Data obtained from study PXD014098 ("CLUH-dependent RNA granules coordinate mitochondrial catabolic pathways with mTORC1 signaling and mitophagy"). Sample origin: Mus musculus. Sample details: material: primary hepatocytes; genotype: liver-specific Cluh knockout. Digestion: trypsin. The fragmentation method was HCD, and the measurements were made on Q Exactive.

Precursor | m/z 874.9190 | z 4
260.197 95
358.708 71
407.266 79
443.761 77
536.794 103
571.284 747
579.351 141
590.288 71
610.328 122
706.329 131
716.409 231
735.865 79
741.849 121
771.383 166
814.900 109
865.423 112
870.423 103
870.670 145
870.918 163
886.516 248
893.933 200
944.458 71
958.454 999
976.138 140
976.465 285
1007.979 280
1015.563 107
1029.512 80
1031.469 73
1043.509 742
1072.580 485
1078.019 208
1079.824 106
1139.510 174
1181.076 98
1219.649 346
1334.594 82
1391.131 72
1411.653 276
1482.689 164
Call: none found